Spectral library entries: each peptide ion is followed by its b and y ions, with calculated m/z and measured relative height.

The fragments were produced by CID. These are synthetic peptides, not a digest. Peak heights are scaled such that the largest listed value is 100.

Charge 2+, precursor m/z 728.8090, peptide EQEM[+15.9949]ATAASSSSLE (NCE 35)
258.108 -- 1 b2
261.145 -- 7 y2
348.177 -- 5 y3
387.151 -- 4 b3
435.209 -- 10 y4
522.241 -- 38 y5
534.186 -- 6 b4
605.224 -- 22 b5
609.273 -- 100 y6
680.310 -- 55 y7
706.271 -- 53 b6
751.347 -- 48 y8
777.308 -- 42 b7
848.345 -- 95 b8
852.395 -- 22 y9
923.432 -- 10 y10
935.378 -- 48 b9
1022.410 -- 18 b10
1070.467 -- 4 y11
1109.442 -- 7 b11
1196.474 -- 11 b12
1199.510 -- 1 y12
1309.558 -- 6 b13
1327.568 -- 1 y13

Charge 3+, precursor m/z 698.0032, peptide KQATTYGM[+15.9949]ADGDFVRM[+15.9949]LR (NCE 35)
215.126 -- 1 b4++
218.123 -- 1 y3++
257.161 -- 3 b2
288.203 -- 4 y2
296.173 -- 1 y4++
328.198 -- 3 b3
347.182 -- 1 b6++
419.242 -- 17 y6++
429.246 -- 3 b4
435.238 -- 3 y3
449.210 -- 1 b8++
476.755 -- 2 y7++
505.266 -- 37 y8++
530.293 -- 6 b5
542.242 -- 4 b10++
562.779 -- 8 y9++
591.340 -- 4 y4
598.298 -- 8 y10++
628.267 -- 22 b12++
671.816 -- 45 y11++
693.357 -- 1 b6
700.326 -- 2 y12++
750.378 -- 9 b7
751.335 -- 3 b14++
781.858 -- 19 y13++
829.386 -- 8 b15++
832.382 -- 19 y14++
837.476 -- 7 y6
882.906 -- 17 y15++
897.413 -- 6 b8
902.903 -- 10 b16++
918.424 -- 94 y16++
952.503 -- 5 y7
959.445 -- 8 b17++
968.451 -- 6 b9
982.454 -- 100 y17++
1009.525 -- 7 y8
1083.478 -- 13 b10
1124.552 -- 1 y9
1140.499 -- 1 b11
1195.589 -- 1 y10
1255.526 -- 3 b12
1402.594 -- 1 b13
1501.663 -- 1 b14
1562.709 -- 1 y13
1663.757 -- 1 y14

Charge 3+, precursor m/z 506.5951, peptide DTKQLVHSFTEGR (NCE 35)
173.092 -- 1 b3++
175.119 -- 2 y1
181.095 -- 1 y3++
217.082 -- 4 b2
232.140 -- 21 y2
237.121 -- 1 b4++
293.663 -- 1 b5++
305.153 -- 1 y5++
343.198 -- 1 b6++
345.177 -- 2 b3
361.183 -- 3 y3
411.727 -- 15 b7++
417.199 -- 29 y7++
455.243 -- 13 b8++
462.231 -- 100 y4
466.733 -- 8 y8++
473.235 -- 5 b4
523.275 -- 9 y9++
528.777 -- 2 b9++
579.301 -- 16 b10++
586.320 -- 7 b5
587.304 -- 35 y10++
609.299 -- 17 y5
643.822 -- 10 b11++
651.352 -- 31 y11++
672.333 -- 3 b12++
685.388 -- 11 b6
696.331 -- 43 y6
701.875 -- 3 y12++
822.447 -- 1 b7
833.390 -- 6 y7
909.479 -- 1 b8
932.458 -- 1 y8
1045.542 -- 1 y9
1056.547 -- 1 b9
1157.595 -- 1 b10
1173.601 -- 1 y10

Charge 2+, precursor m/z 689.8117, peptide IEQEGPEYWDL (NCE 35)
243.134 -- 8 b2
247.129 -- 25 y2
371.193 -- 13 b3
433.208 -- 34 y3
500.235 -- 36 b4
557.257 -- 36 b5
596.271 -- 100 y4
654.309 -- 17 b6
725.314 -- 5 y5
783.352 -- 70 b7
822.367 -- 38 y6
879.388 -- 47 y7
946.415 -- 49 b8
1008.431 -- 19 y8
1132.495 -- 48 b9
1136.490 -- 4 y9
1247.521 -- 18 b10

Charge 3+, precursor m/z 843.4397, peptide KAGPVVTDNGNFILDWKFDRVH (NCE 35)
255.145 -- 2 y2
257.161 -- 1 b3
327.203 -- 1 b7++
337.174 -- 1 y5++
354.214 -- 1 b4
384.716 -- 1 b8++
401.222 -- 4 y6++
411.246 -- 23 y3
453.282 -- 7 b5
470.248 -- 1 b10++
494.262 -- 53 y7++
526.273 -- 14 y4
527.270 -- 5 b11++
551.775 -- 6 y8++
552.350 -- 17 b6
600.804 -- 18 b12++
608.317 -- 13 y9++
653.398 -- 6 b7
657.346 -- 5 b13++
664.859 -- 7 y10++
673.342 -- 74 y5
713.888 -- 5 b14++
738.393 -- 7 y11++
768.425 -- 29 b8
771.402 -- 11 b15++
795.415 -- 7 y12++
801.437 -- 37 y6
823.926 -- 12 y13++
864.441 -- 8 b16++
880.947 -- 55 y14++
882.468 -- 5 b9
928.489 -- 6 b17++
938.460 -- 20 y15++
939.489 -- 6 b10
987.516 -- 44 y7
988.984 -- 62 y16++
1002.023 -- 6 b18++
1038.519 -- 29 y17++
1053.532 -- 13 b11
1059.536 -- 38 b19++
1088.053 -- 13 y18++
1102.543 -- 32 y8
1136.579 -- 28 y19++
1137.587 -- 19 b20++
1165.090 -- 58 y20++
1187.121 -- 100 b21++
1200.601 -- 74 b12
1200.608 -- 74 y21++
1215.627 -- 30 y9
1313.685 -- 12 b13
1328.711 -- 7 y10
1426.769 -- 7 b14
1541.796 -- 31 b15
1589.822 -- 1 y12
1646.844 -- 1 y13
1727.875 -- 3 b16
1760.887 -- 2 y14
1976.961 -- 1 y16

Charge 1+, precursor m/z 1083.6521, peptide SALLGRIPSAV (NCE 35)
373.208 -- 7 y4
385.245 -- 8 b4
442.266 -- 3 b5
486.292 -- 5 y5
598.367 -- 100 b6
642.393 -- 4 y6
699.415 -- 6 y7
711.451 -- 31 b7
808.504 -- 2 b8
812.499 -- 4 y8
895.536 -- 8 b9
925.583 -- 4 y9
966.573 -- 32 b10
996.620 -- 3 y10

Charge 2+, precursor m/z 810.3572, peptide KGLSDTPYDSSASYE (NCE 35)
299.208 -- 2 b3
311.124 -- 46 y2
350.187 -- 1 b7++
386.240 -- 4 b4
398.156 -- 23 y3
469.193 -- 11 y4
489.232 -- 2 b9++
501.267 -- 16 b5
556.225 -- 13 y5
576.264 -- 3 b11++
602.314 -- 95 b6
611.783 -- 8 b12++
643.257 -- 19 y6
655.299 -- 27 b13++
699.367 -- 3 b7
736.831 -- 79 b14++
758.284 -- 14 y7
862.430 -- 35 b8
921.347 -- 4 y8
977.457 -- 40 b9
1018.400 -- 87 y9
1064.490 -- 28 b10
1119.448 -- 21 y10
1151.521 -- 26 b11
1222.559 -- 96 b12
1234.475 -- 4 y11
1309.591 -- 100 b13
1321.507 -- 5 y12
1434.591 -- 1 y13
1472.654 -- 4 b14
1491.612 -- 1 y14

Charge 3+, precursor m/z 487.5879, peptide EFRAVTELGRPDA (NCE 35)
205.082 -- 1 y2
217.113 -- 1 b3++
258.132 -- 1 y5++
277.118 -- 1 b2
302.135 -- 8 y3
302.166 -- 8 b5++
314.674 -- 14 y6++
352.690 -- 2 b6++
379.196 -- 5 y7++
417.211 -- 10 b7++
429.719 -- 14 y8++
433.219 -- 1 b3
458.236 -- 8 y4
473.753 -- 27 b8++
479.254 -- 4 y9++
502.264 -- 1 b9++
504.257 -- 1 b4
515.257 -- 100 y5
580.315 -- 9 b10++
592.823 -- 1 y11++
603.325 -- 4 b5
628.341 -- 23 y6
666.357 -- 1 y12++
686.354 -- 11 b12++
704.373 -- 3 b6
757.384 -- 5 y7
833.415 -- 7 b7
858.432 -- 2 y8
1028.537 -- 1 y10

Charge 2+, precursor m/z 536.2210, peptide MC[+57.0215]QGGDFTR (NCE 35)
175.119 -- 3 y1
276.167 -- 6 y2
292.078 -- 40 b2
326.656 -- 1 y6++
390.685 -- 2 y7++
420.137 -- 13 b3
423.235 -- 12 y3
470.701 -- 35 y8++
477.158 -- 4 b4
595.283 -- 10 y5
649.207 -- 7 b6
652.305 -- 55 y6
780.363 -- 100 y7
796.275 -- 2 b7
897.323 -- 2 b8
940.394 -- 10 y8